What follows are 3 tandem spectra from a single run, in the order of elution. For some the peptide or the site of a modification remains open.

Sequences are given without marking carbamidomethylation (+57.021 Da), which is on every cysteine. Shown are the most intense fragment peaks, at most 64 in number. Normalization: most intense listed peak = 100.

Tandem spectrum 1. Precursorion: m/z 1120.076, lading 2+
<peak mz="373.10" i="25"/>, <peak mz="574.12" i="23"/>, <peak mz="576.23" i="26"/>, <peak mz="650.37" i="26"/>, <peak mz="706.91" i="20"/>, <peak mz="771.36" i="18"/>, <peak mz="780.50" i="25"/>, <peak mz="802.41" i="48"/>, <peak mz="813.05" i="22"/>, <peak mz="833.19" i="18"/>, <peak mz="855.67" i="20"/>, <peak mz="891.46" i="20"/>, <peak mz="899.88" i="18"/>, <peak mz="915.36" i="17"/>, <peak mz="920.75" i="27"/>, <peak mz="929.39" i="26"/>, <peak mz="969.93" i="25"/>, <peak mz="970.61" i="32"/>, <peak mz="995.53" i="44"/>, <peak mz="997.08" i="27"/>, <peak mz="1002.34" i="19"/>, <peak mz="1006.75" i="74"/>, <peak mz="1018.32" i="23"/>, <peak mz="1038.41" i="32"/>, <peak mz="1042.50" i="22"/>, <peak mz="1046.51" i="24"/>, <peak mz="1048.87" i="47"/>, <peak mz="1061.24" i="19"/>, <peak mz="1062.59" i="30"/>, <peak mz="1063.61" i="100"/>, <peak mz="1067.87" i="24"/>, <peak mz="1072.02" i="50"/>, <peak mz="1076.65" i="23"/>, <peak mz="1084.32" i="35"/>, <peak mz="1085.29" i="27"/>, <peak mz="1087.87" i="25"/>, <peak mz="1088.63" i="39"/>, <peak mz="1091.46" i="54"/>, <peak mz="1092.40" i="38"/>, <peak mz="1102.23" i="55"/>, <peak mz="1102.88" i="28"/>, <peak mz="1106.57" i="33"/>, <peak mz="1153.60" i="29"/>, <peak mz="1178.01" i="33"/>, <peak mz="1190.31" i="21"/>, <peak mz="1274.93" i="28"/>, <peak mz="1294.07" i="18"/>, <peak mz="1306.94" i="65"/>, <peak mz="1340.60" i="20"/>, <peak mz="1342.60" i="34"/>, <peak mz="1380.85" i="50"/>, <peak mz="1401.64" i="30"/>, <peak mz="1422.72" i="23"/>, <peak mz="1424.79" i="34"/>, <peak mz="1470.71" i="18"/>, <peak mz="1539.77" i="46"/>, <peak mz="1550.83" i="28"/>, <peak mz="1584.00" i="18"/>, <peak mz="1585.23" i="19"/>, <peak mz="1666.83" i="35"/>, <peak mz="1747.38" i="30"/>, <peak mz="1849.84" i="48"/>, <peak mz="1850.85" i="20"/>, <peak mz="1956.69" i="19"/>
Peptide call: AVITATQMMETM(+15.99)ITQSLPTR 65% or AVITATQM(+15.99)METMITQSLPTR 15% or AVITATQMM(+15.99)ETMITQSLPTR 10%
Identified fragments (first sequence):
<peak mz="373.10" i="25"/> y3, <peak mz="574.12" i="23"/> ?, <peak mz="576.23" i="26"/> ?, <peak mz="650.37" i="26"/> ?, <peak mz="706.91" i="20"/> ?, <peak mz="771.36" i="18"/> ?, <peak mz="780.50" i="25"/> ?, <peak mz="802.41" i="48"/> y7, <peak mz="813.05" i="22"/> ?, <peak mz="833.19" i="18"/> ?, <peak mz="855.67" i="20"/> ?, <peak mz="891.46" i="20"/> ?, <peak mz="899.88" i="18"/> ?, <peak mz="915.36" i="17"/> y8, <peak mz="920.75" i="27"/> ?, <peak mz="929.39" i="26"/> b9-18, <peak mz="969.93" i="25"/> ?, <peak mz="970.61" i="32"/> ?, <peak mz="995.53" i="44"/> ?, <peak mz="997.08" i="27"/> ?, <peak mz="1002.34" i="19"/> ?, <peak mz="1006.75" i="74"/> ?, <peak mz="1018.32" i="23"/> ?, <peak mz="1038.41" i="32"/> ?, <peak mz="1042.50" i="22"/> ?, <peak mz="1046.51" i="24"/> ?, <peak mz="1048.87" i="47"/> ?, <peak mz="1061.24" i="19"/> ?, <peak mz="1062.59" i="30"/> y9, <peak mz="1063.61" i="100"/> ?, <peak mz="1067.87" i="24"/> ?, <peak mz="1072.02" i="50"/> ?, <peak mz="1076.65" i="23"/> b10, <peak mz="1084.32" i="35"/> ?, <peak mz="1085.29" i="27"/> ?, <peak mz="1087.87" i="25"/> ?, <peak mz="1088.63" i="39"/> ?, <peak mz="1091.46" i="54"/> ?, <peak mz="1092.40" i="38"/> ?, <peak mz="1102.23" i="55"/> ?, <peak mz="1102.88" i="28"/> ?, <peak mz="1106.57" i="33"/> ?, <peak mz="1153.60" i="29"/> ?, <peak mz="1178.01" i="33"/> ?, <peak mz="1190.31" i="21"/> ?, <peak mz="1274.93" i="28"/> ?, <peak mz="1294.07" i="18"/> ?, <peak mz="1306.94" i="65"/> ?, <peak mz="1340.60" i="20"/> ?, <peak mz="1342.60" i="34"/> ?, <peak mz="1380.85" i="50"/> ?, <peak mz="1401.64" i="30"/> ?, <peak mz="1422.72" i="23"/> ?, <peak mz="1424.79" i="34"/> ?, <peak mz="1470.71" i="18"/> ?, <peak mz="1539.77" i="46"/> ?, <peak mz="1550.83" i="28"/> ?, <peak mz="1584.00" i="18"/> ?, <peak mz="1585.23" i="19"/> ?, <peak mz="1666.83" i="35"/> b15, <peak mz="1747.38" i="30"/> ?, <peak mz="1849.84" i="48"/> ?, <peak mz="1850.85" i="20"/> ?, <peak mz="1956.69" i="19"/> ?

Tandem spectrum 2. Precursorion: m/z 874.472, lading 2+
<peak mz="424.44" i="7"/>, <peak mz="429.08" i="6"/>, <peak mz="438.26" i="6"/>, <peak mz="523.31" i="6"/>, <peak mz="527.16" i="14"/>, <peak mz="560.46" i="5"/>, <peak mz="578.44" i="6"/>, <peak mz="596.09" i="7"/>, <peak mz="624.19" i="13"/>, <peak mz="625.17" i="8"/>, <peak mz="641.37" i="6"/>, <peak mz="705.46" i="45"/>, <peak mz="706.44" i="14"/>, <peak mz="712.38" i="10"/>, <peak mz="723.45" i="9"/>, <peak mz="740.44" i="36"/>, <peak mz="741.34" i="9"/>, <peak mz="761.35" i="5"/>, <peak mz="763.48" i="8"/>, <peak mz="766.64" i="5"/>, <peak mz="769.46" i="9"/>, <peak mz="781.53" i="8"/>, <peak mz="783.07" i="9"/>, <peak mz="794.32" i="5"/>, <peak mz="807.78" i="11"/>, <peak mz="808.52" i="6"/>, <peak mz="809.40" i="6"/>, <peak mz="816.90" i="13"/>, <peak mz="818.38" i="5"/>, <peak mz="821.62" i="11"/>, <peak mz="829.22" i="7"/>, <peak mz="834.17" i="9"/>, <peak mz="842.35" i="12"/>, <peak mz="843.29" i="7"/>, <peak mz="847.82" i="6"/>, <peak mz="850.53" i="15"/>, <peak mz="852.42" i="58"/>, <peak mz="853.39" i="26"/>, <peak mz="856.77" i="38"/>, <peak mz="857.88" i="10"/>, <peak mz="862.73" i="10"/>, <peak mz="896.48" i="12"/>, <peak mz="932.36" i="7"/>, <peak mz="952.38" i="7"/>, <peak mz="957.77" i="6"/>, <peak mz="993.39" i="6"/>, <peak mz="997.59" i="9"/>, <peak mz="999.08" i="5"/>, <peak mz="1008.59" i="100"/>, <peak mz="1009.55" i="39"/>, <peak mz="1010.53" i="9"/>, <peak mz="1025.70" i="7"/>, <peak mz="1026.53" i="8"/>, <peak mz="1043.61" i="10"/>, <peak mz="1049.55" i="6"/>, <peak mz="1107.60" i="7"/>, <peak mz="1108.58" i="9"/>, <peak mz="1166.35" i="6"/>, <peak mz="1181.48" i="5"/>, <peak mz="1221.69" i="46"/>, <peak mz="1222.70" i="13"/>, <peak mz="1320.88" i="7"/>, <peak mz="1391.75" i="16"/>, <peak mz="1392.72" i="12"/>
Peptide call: AEGVAVNVGVFPFAASGR 90%
Chemical formula: C79H122N22O23
Theoretical neutral mass: 1746.9053 Da
Identified fragments:
<peak mz="424.44" i="7"/> ?, <peak mz="429.08" i="6"/> ?, <peak mz="438.26" i="6"/> ?, <peak mz="523.31" i="6"/> ?, <peak mz="527.16" i="14"/> ?, <peak mz="560.46" i="5"/> ?, <peak mz="578.44" i="6"/> ?, <peak mz="596.09" i="7"/> ?, <peak mz="624.19" i="13"/> b7-17, <peak mz="625.17" i="8"/> ?, <peak mz="641.37" i="6"/> b7, <peak mz="705.46" i="45"/> y7, <peak mz="706.44" i="14"/> y7 isotope, <peak mz="712.38" i="10"/> a8, <peak mz="723.45" i="9"/> b8-17, <peak mz="740.44" i="36"/> b8, <peak mz="741.34" i="9"/> b8 isotope, <peak mz="761.35" i="5"/> ?, <peak mz="763.48" i="8"/> ?, <peak mz="766.64" i="5"/> ?, <peak mz="769.46" i="9"/> a9, <peak mz="781.53" i="8"/> ?, <peak mz="783.07" i="9"/> ?, <peak mz="794.32" i="5"/> ?, <peak mz="807.78" i="11"/> ?, <peak mz="808.52" i="6"/> ?, <peak mz="809.40" i="6"/> ?, <peak mz="816.90" i="13"/> ?, <peak mz="818.38" i="5"/> ?, <peak mz="821.62" i="11"/> ?, <peak mz="829.22" i="7"/> ?, <peak mz="834.17" i="9"/> ?, <peak mz="842.35" i="12"/> ?, <peak mz="843.29" i="7"/> ?, <peak mz="847.82" i="6"/> ?, <peak mz="850.53" i="15"/> ?, <peak mz="852.42" i="58"/> y8, <peak mz="853.39" i="26"/> y8 isotope, <peak mz="856.77" i="38"/> ?, <peak mz="857.88" i="10"/> ?, <peak mz="862.73" i="10"/> ?, <peak mz="896.48" i="12"/> b10, <peak mz="932.36" i="7"/> ?, <peak mz="952.38" i="7"/> ?, <peak mz="957.77" i="6"/> ?, <peak mz="993.39" i="6"/> ?, <peak mz="997.59" i="9"/> ?, <peak mz="999.08" i="5"/> ?, <peak mz="1008.59" i="100"/> y10, <peak mz="1009.55" i="39"/> y10 isotope, <peak mz="1010.53" i="9"/> ?, <peak mz="1025.70" i="7"/> b11-18, <peak mz="1026.53" i="8"/> b11-17, <peak mz="1043.61" i="10"/> b11, <peak mz="1049.55" i="6"/> ?, <peak mz="1107.60" i="7"/> y11, <peak mz="1108.58" i="9"/> ?, <peak mz="1166.35" i="6"/> ?, <peak mz="1181.48" i="5"/> ?, <peak mz="1221.69" i="46"/> y12, <peak mz="1222.70" i="13"/> y12 isotope, <peak mz="1320.88" i="7"/> y13, <peak mz="1391.75" i="16"/> y14, <peak mz="1392.72" i="12"/> y14 isotope

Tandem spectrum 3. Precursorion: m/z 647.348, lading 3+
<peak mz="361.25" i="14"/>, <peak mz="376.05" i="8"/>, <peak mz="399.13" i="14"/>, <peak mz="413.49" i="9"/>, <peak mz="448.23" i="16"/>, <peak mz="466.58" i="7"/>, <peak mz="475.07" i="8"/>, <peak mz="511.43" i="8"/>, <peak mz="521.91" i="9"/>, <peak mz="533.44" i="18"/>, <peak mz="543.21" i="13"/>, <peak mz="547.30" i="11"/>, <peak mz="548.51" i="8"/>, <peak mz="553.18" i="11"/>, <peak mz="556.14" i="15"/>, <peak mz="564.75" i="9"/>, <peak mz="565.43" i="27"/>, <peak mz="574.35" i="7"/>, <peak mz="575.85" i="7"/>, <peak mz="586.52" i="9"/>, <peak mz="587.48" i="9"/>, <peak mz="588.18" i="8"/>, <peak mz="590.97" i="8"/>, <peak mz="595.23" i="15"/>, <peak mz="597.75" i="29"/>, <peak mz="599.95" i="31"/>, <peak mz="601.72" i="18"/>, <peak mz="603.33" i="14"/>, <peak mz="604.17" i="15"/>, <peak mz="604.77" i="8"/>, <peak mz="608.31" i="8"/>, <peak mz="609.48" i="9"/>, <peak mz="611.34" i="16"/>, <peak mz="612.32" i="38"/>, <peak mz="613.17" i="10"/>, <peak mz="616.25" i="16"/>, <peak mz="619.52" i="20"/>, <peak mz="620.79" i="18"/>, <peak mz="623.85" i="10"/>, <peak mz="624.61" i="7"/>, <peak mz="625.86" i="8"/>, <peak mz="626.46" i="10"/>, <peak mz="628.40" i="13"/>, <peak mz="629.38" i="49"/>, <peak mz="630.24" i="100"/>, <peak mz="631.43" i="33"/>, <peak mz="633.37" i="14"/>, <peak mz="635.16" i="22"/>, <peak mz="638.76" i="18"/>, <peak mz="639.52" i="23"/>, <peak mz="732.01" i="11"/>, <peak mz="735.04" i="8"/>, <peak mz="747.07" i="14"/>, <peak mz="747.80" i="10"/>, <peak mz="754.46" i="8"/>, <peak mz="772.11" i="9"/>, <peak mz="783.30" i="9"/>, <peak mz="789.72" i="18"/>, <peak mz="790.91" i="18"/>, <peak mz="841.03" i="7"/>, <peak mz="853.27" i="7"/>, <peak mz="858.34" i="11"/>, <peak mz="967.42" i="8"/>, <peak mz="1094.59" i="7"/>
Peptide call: QYGFEEAAALLADLSTIK 90%
Chemical formula: C88H138N20O29
Theoretical neutral mass: 1938.9939 Da
Identified fragments:
<peak mz="361.25" i="14"/> y3, <peak mz="376.05" i="8"/> ?, <peak mz="399.13" i="14"/> ?, <peak mz="413.49" i="9"/> ?, <peak mz="448.23" i="16"/> y4, <peak mz="466.58" i="7"/> ?, <peak mz="475.07" i="8"/> ?, <peak mz="511.43" i="8"/> ?, <peak mz="521.91" i="9"/> ?, <peak mz="533.44" i="18"/> ?, <peak mz="543.21" i="13"/> ?, <peak mz="547.30" i="11"/> ?, <peak mz="548.51" i="8"/> ?, <peak mz="553.18" i="11"/> ?, <peak mz="556.14" i="15"/> ?, <peak mz="564.75" i="9"/> ?, <peak mz="565.43" i="27"/> ?, <peak mz="574.35" i="7"/> ?, <peak mz="575.85" i="7"/> ?, <peak mz="586.52" i="9"/> ?, <peak mz="587.48" i="9"/> ?, <peak mz="588.18" i="8"/> ?, <peak mz="590.97" i="8"/> ?, <peak mz="595.23" i="15"/> ?, <peak mz="597.75" i="29"/> ?, <peak mz="599.95" i="31"/> ?, <peak mz="601.72" i="18"/> ?, <peak mz="603.33" i="14"/> ?, <peak mz="604.17" i="15"/> ?, <peak mz="604.77" i="8"/> ?, <peak mz="608.31" i="8"/> ?, <peak mz="609.48" i="9"/> ?, <peak mz="611.34" i="16"/> ?, <peak mz="612.32" i="38"/> ?, <peak mz="613.17" i="10"/> ?, <peak mz="616.25" i="16"/> ?, <peak mz="619.52" i="20"/> ?, <peak mz="620.79" i="18"/> ?, <peak mz="623.85" i="10"/> ?, <peak mz="624.61" i="7"/> ?, <peak mz="625.86" i="8"/> ?, <peak mz="626.46" i="10"/> ?, <peak mz="628.40" i="13"/> ?, <peak mz="629.38" i="49"/> ?, <peak mz="630.24" i="100"/> ?, <peak mz="631.43" i="33"/> ?, <peak mz="633.37" i="14"/> ?, <peak mz="635.16" i="22"/> ?, <peak mz="638.76" i="18"/> ?, <peak mz="639.52" i="23"/> ?, <peak mz="732.01" i="11"/> ?, <peak mz="735.04" i="8"/> ?, <peak mz="747.07" i="14"/> b14^2+, <peak mz="747.80" i="10"/> ?, <peak mz="754.46" i="8"/> b6, <peak mz="772.11" i="9"/> ?, <peak mz="783.30" i="9"/> ?, <peak mz="789.72" i="18"/> ?, <peak mz="790.91" i="18"/> ?, <peak mz="841.03" i="7"/> b16^2+, <peak mz="853.27" i="7"/> ?, <peak mz="858.34" i="11"/> ?, <peak mz="967.42" i="8"/> b9, <peak mz="1094.59" i="7"/> ?

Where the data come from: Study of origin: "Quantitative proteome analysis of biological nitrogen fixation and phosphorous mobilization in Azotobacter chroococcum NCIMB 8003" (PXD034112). Label-free quantitative proteomics of the free-living diazotroph Azotobacter chroococcum grown under nitrogen-fixing (diazotrophic) and/or phosphorus-mobilizing conditions. Cells were sampled at matched growth and consumption rates to compare proteome changes between conditions. The dataset was later reanalysed to test how statistical methods affect functional enrichment. Sample conditions: organism: Azotobacter chroococcum; strain: NCIMB 8003; material: cells. The protease used was trypsin. Acquired on Orbitrap Fusion with CID. Fragment m/z values are accurate only to about 0.5.